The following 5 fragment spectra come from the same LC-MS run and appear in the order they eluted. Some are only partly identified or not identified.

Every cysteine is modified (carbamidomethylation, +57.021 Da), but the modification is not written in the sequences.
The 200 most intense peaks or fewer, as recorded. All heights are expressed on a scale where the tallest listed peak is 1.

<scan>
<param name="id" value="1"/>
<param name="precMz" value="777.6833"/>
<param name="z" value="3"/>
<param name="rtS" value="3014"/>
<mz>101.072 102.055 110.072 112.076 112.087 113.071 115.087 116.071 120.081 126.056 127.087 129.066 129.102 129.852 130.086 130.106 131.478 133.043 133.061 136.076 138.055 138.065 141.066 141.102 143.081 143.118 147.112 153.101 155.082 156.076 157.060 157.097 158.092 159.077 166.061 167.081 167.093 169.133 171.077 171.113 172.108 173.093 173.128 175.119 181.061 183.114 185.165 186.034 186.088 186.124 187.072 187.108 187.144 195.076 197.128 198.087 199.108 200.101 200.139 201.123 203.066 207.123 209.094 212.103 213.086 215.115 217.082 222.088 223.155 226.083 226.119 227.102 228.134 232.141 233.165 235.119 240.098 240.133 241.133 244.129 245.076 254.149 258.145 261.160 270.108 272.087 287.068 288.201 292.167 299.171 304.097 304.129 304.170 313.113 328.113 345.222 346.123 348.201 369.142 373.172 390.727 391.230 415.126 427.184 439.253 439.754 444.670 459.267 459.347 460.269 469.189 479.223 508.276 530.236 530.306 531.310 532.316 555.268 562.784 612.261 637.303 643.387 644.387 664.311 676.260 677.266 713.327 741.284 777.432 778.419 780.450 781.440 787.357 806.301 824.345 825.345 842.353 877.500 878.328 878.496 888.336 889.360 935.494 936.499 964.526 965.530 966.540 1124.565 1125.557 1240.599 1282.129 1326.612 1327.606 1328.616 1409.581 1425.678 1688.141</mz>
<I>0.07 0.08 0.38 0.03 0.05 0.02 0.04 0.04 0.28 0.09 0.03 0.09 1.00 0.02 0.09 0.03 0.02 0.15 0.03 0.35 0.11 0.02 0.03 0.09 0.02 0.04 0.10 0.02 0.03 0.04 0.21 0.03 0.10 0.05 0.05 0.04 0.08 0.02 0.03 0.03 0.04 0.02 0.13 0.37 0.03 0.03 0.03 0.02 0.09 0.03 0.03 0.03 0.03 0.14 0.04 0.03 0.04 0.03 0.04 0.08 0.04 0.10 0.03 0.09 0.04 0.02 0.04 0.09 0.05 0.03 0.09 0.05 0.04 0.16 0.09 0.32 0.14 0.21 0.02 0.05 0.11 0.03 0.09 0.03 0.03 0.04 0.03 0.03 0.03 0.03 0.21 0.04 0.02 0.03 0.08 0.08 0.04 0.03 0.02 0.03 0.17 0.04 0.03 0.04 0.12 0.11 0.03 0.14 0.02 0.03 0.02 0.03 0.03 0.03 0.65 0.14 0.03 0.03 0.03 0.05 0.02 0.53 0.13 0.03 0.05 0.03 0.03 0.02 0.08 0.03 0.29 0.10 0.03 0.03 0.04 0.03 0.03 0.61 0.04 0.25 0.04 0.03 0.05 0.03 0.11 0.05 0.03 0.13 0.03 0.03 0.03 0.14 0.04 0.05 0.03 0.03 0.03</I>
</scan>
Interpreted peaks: 175.12 = y_1, 232.14 = y_2, 345.22 = y_3, 459.27 = y_4, 530.31 = y_5, 643.39 = y_6, 780.45 = y_7, 390.73 = y_7++, 877.50 = y_8, 439.25 = y_8++, 964.53 = y_9, 1124.57 = y_10, 562.78 = y_10++, 1326.61 = y_12, 1425.68 = y_13, 304.10 = b_2, 676.26 = b_5, 158.09 = y_1-NH3, 215.12 = y_2-NH3, 287.07 = b_2-NH3, 415.13 = b_3-H2O, 888.34 = b_7-H2O, 444.67 = b_7-H2O++, 299.17 = internal-IAN, 328.11 = internal-DET-H2O, 346.12 = internal-DET, 348.20 = internal-PHI, 373.17 = internal-EKD, 102.06 = imm E, 110.07 = imm H, 112.09 = imm R-NH3, 133.04 = imm C(cam), 391.23 = y_7++ 13C, 439.75 = y_8++ 13C, 460.27 = y_4 13C, 531.31 = y_5 13C, 532.32 = y_5 13C2, 644.39 = y_6 13C, 677.27 = b_5 13C, 878.50 = y_8 13C, 965.53 = y_9 13C, 966.54 = y_9 13C2, 1327.61 = y_12 13C, 1328.62 = y_12 13C2
Call: (carb)-Q(deam)MEKDETVSDCSPHIANIGR
Chance of being right: 99%
Modified residues: carbamylation on the N-terminus and deamidation on Q1 | Calculated monoisotopic mass: 2330.0267 Da | Intensity explained: 45% | Backbone bonds with an ion: 14 of 19 | Observed mass: 2330.028 Da | Order not fixed by the main ion series: Q1-M2, E3-D5, E6-T7, S9-D10

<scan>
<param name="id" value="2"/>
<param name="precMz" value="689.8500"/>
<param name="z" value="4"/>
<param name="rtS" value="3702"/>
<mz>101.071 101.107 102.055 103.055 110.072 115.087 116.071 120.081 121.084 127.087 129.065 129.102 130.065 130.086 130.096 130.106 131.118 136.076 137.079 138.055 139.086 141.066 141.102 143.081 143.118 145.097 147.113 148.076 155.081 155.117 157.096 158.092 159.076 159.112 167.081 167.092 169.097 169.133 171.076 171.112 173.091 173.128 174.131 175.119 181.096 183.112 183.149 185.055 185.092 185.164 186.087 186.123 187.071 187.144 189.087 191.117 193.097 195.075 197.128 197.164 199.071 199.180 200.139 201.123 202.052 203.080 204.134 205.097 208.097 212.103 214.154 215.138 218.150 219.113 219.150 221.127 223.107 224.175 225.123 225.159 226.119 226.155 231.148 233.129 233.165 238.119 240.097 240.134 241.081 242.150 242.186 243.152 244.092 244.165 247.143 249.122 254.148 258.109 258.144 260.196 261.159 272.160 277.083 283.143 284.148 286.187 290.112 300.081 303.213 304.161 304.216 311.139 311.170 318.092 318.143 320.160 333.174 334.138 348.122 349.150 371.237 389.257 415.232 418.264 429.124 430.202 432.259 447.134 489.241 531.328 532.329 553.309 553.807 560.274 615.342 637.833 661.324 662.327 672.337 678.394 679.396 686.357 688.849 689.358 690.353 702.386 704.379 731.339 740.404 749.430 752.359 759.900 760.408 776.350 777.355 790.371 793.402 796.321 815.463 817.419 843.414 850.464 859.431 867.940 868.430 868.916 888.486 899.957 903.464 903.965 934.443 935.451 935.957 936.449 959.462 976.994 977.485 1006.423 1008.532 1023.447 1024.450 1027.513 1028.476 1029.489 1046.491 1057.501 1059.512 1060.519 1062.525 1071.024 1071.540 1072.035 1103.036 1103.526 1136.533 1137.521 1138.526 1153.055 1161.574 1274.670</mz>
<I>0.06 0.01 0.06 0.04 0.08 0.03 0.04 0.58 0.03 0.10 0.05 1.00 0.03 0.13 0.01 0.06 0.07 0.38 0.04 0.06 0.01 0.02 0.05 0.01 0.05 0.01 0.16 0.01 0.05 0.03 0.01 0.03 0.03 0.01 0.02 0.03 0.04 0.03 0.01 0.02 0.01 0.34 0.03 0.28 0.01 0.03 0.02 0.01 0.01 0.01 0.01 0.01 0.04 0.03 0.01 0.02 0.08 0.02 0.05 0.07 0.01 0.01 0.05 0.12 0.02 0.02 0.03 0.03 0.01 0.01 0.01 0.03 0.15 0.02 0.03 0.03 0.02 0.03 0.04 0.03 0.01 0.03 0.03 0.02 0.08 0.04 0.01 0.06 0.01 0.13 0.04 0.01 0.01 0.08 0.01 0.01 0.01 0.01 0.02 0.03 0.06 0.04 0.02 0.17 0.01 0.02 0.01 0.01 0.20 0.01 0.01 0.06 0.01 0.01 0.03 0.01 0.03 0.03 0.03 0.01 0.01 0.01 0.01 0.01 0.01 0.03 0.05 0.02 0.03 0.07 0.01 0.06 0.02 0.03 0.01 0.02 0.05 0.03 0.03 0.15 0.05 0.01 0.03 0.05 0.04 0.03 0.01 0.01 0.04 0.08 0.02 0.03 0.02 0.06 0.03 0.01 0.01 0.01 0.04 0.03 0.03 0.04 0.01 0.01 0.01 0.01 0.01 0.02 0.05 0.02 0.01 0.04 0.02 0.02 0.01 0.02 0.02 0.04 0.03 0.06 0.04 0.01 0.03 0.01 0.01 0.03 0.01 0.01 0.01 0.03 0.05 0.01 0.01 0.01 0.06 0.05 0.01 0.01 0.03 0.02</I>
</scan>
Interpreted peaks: 175.12 = y_1, 303.21 = y_2, 432.26 = y_3, 531.33 = y_4, 678.39 = y_5, 749.43 = y_6, 850.46 = y_7, 333.17 = y_8+++, 899.96 = y_15++, 935.45 = y_16++, 1059.51 = y_18++, 1103.04 = y_19++, 242.19 = b_2, 389.26 = b_3, 740.40 = b_6, 158.09 = y_1-NH3, 286.19 = y_2-NH3, 415.23 = y_3-NH3, 867.94 = y_15-CH4SO++, 903.46 = y_16-CH4SO++, 1027.51 = y_18-CH4SO++, 224.18 = b_2-H2O, 225.16 = b_2-NH3, 371.24 = b_3-H2O, 186.12 = b_3-H2O++, 311.17 = b_5-H2O++, 843.41 = b_14-NH3++, 101.11 = a_1, 320.16 = internal-TFA, 102.06 = imm E, 120.08 = imm F, 136.08 = imm Y, 121.08 = imm F 13C, 137.08 = imm Y 13C, 304.22 = y_2 13C, 532.33 = y_4 13C, 679.40 = y_5 13C, 903.97 = y_16-CH4SO++ 13C, 935.96 = y_16++ 13C
Call: KLFYSTFATDDRKEGM(ox)TAFVEKR
Chance of being right: 99%
Modified residues: oxidation on M16 | Calculated monoisotopic mass: 2755.3640 Da | Intensity explained: 28% | Backbone bonds with an ion: 15 of 22 | Observed mass: 2755.371 Da | Order not fixed by the main ion series: K1-L2, T9-G15

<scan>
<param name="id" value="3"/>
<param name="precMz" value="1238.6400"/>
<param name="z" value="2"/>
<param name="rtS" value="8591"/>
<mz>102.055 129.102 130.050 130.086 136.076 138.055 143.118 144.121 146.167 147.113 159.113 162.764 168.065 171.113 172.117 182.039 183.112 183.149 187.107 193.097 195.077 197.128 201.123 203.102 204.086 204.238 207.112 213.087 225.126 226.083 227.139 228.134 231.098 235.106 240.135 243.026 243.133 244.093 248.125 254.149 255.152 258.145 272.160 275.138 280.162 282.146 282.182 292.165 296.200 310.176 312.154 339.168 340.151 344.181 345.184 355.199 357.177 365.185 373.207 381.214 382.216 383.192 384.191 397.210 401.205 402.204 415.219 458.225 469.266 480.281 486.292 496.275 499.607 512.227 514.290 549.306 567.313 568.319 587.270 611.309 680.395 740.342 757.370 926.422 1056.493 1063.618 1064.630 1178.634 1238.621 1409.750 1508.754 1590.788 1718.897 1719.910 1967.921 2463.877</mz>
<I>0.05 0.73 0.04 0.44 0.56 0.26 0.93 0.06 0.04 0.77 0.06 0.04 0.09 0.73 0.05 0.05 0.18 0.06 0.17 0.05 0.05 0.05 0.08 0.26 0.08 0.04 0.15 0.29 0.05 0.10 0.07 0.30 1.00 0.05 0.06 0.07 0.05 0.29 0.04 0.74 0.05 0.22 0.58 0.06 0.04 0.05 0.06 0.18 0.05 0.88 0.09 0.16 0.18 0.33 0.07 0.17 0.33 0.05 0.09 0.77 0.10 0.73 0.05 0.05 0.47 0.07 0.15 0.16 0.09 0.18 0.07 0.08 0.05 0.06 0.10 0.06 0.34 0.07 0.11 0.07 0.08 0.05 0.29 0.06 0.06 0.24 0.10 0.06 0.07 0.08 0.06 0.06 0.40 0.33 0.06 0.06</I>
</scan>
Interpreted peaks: 147.11 = y_1, 310.18 = y_2, 381.21 = y_3, 480.28 = y_4, 567.31 = y_5, 680.40 = y_6, 1063.62 = y_9, 1178.63 = y_10, 1508.75 = y_13, 1718.90 = y_15, 171.11 = b_2, 272.16 = b_3, 401.21 = b_4, 514.29 = b_5, 757.37 = b_7, 129.10 = y_1-H2O, 130.09 = y_1-NH3, 292.17 = y_2-H2O, 549.31 = y_5-H2O, 254.15 = b_3-H2O, 383.19 = b_4-H2O, 496.28 = b_5-H2O, 611.31 = b_6-NH3, 740.34 = b_7-NH3, 143.12 = a_2, 373.21 = a_4, 486.29 = a_5, 159.11 = internal-SV-CO, 183.11 = internal-VT-H2O, 187.11 = internal-SV, 201.12 = internal-VT, 203.10 = internal-TE-CO, 207.11 = internal-AY-CO, 213.09 = internal-TE-H2O, 226.08 = internal-NE-H2O, 228.13 = internal-LN, 231.10 = internal-TE, 235.11 = internal-AY, 240.14 = internal-SVA-H2O, 243.13 = internal-EL, 244.09 = internal-NE, 258.15 = internal-SVA, 339.17 = internal-ELN-H2O, 344.18 = internal-TEL, 357.18 = internal-ELN, 458.23 = internal-TELN, 102.06 = imm E, 136.08 = imm Y, 144.12 = a_2 13C, 172.12 = b_2 13C, 255.15 = b_3-H2O 13C, 345.18 = internal-TEL 13C, 382.22 = y_3 13C, 384.19 = b_4-H2O 13C, 402.20 = b_4 13C, 568.32 = y_5 13C, 1064.63 = y_9 13C, 1719.91 = y_15 13C
Call: AVTELNEPLSNEDRNLLSVAYK with an M+1 precursor
Chance of being right: 90%
Modified residues: none | Calculated monoisotopic mass: 2474.2653 Da | Intensity explained: 85% | Backbone bonds with an ion: 14 of 21 | Observed mass: 2475.265 Da (M+1 peak) | Order not fixed by the main ion series: A1-V2, N6-E7, P8-L9, S10-E12, R14-L16

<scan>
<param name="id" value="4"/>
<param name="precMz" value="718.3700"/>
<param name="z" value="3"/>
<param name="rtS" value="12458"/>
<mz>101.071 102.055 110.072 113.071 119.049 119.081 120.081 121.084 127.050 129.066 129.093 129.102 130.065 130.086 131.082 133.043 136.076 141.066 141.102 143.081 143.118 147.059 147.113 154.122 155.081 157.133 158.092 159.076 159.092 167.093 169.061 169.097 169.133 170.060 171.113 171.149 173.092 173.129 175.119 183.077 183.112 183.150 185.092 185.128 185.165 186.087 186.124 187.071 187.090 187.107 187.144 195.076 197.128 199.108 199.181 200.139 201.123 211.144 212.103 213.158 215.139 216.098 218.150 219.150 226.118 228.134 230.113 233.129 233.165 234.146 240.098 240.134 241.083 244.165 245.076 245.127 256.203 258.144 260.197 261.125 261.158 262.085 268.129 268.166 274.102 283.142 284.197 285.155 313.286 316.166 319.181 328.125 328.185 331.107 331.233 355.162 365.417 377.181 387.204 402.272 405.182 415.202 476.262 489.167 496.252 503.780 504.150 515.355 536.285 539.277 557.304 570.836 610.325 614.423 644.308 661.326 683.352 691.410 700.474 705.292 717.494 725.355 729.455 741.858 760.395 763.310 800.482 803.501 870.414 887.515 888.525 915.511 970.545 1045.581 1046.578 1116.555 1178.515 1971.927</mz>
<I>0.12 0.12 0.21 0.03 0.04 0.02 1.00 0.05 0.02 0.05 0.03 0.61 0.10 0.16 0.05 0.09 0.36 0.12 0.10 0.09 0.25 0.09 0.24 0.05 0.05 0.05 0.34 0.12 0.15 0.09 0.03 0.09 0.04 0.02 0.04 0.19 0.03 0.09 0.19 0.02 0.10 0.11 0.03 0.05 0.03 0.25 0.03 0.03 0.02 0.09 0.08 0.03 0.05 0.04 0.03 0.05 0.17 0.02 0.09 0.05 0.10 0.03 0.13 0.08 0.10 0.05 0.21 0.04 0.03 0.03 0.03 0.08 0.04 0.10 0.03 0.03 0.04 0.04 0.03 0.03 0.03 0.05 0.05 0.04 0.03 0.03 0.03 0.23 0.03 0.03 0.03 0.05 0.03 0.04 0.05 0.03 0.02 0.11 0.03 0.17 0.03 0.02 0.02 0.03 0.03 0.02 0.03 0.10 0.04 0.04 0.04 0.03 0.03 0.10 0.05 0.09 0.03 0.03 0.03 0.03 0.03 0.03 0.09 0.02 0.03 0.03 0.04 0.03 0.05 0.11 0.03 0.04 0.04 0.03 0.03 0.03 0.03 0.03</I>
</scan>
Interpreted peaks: 147.11 = y_1, 218.15 = y_2, 331.23 = y_3, 402.27 = y_4, 515.36 = y_5, 614.42 = y_6, 729.46 = y_7, 800.48 = y_8, 887.52 = y_9, 1045.58 = y_11, 129.10 = y_1-H2O, 130.09 = y_1-NH3, 200.14 = y_2-H2O, 201.12 = y_2-NH3, 1178.52 = b_11-NH3, 212.10 = internal-ASA-H2O, 230.11 = internal-ASA, 274.10 = internal-SAD, 284.20 = internal-VLA, 328.19 = internal-DVL, 377.18 = internal-TQF, 405.18 = internal-VSSM, 101.07 = imm Q, 120.08 = imm F, 121.08 = imm F 13C, 888.53 = y_9 13C, 1046.58 = y_11 13C
Call: (carb)-NAVTQFVSSMSASADVLALAK
Chance of being right: 99%
Modified residues: carbamylation on the N-terminus | Calculated monoisotopic mass: 2152.0834 Da | Intensity explained: 35% | Backbone bonds with an ion: 10 of 20 | Observed mass: 2152.088 Da | Order not fixed by the main ion series: N1-M10, S11-A12

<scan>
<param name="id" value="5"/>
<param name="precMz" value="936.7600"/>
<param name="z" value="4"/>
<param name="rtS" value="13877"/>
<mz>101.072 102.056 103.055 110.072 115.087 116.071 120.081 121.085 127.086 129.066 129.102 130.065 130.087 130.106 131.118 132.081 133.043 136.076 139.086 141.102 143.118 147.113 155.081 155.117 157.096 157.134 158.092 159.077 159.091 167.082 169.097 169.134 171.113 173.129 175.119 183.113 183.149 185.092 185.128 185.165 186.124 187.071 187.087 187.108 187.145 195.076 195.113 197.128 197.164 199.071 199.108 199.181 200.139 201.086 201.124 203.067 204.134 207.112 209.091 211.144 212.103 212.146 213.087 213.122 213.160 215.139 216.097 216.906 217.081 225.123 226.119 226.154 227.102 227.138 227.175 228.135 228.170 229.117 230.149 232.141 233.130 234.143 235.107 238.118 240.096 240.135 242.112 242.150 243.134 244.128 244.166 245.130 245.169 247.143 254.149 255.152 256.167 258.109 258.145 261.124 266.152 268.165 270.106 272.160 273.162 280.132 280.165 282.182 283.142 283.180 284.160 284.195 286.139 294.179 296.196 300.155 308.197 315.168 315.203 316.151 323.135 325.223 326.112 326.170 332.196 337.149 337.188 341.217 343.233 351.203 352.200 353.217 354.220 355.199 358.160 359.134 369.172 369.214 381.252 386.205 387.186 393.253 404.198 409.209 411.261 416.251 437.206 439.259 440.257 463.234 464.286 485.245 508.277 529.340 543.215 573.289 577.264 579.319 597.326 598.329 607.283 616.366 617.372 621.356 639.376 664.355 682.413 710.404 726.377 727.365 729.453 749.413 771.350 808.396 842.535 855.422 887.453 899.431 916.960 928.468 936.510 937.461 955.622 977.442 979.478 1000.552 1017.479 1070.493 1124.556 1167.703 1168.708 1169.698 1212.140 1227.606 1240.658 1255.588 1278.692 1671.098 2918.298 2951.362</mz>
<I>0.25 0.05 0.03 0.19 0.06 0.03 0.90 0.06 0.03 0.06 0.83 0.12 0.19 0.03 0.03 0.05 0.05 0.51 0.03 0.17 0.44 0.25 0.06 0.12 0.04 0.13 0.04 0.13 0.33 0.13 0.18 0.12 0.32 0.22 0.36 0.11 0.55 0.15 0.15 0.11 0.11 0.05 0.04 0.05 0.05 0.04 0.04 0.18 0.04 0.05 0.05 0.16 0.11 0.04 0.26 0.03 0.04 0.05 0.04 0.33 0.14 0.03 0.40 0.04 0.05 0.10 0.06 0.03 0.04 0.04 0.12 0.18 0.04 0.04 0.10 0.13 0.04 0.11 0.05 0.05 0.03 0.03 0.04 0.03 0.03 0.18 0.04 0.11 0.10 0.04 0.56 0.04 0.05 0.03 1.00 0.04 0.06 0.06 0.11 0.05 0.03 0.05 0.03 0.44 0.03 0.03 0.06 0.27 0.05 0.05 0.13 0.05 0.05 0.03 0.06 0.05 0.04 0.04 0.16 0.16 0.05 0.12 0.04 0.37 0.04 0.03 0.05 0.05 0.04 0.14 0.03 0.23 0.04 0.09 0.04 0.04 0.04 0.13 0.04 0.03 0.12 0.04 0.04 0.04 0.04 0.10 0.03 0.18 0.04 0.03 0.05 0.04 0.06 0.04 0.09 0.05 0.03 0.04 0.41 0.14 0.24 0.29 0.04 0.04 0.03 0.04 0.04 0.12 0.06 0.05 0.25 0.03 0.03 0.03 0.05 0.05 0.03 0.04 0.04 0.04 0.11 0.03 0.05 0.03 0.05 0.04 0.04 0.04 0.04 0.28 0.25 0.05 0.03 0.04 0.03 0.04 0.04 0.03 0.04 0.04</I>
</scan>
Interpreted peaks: 147.11 = y_1, 244.17 = y_2, 315.20 = y_3, 416.25 = y_4, 529.34 = y_5, 616.37 = y_6, 729.45 = y_7, 842.54 = y_8, 955.62 = y_9, 1167.70 = y_11, 1212.14 = y_23++, 1240.66 = y_24++, 171.11 = b_2, 272.16 = b_3, 129.10 = y_1-H2O, 130.09 = y_1-NH3, 226.15 = y_2-H2O, 227.14 = y_2-NH3, 256.17 = y_5-H2O++, 639.38 = y_12-H2O++, 254.15 = b_3-H2O, 353.22 = b_4-H2O, 143.12 = a_2, 228.14 = internal-GGI, 242.11 = internal-PSG, 282.18 = internal-PIA, 315.17 = internal-EKG, 316.15 = internal-SID, 326.17 = internal-DIP, 355.20 = internal-IPSG, 359.13 = internal-GWD, 369.21 = internal-PIAS, 381.25 = internal-VPIA, 387.19 = internal-ASID, 411.26 = internal-LTVP, 597.33 = internal-PIASID, 101.07 = imm Q, 102.06 = imm E, 159.09 = imm W, 130.11 = y_1-H2O 13C, 245.17 = y_2 13C, 255.15 = b_3-H2O 13C, 273.16 = b_3 13C, 354.22 = b_4-H2O 13C, 598.33 = internal-PIASID 13C, 617.37 = y_6 13C, 1168.71 = y_11 13C
Call: GLTVPIASIDIPSGWDVEKGN(deam)AGGIQPDLLISLTAPK
Chance of being right: 35%
Alternatives: GLTVPIASIDIPSGWDVEKGNAGGIQPDLLISLTAPK with an M+1 precursor, 30%; GLTVPIASIDIPSGWDVEKGNAGGIQ(deam)PDLLISLTAPK, 20%
Observed mass: 3743.011 Da

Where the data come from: The sample comes from Homo sapiens. Recorded for this sample: strain: HUVEC (primary human umbilical vein endothelial cells); material: endothelial cells; extract: cytoplasmic protein fraction; treatment: untreated control; method: Q Exactive, data-dependent acquisition, label-free. Protease: trypsin. The spectra were recorded with HCD fragmentation.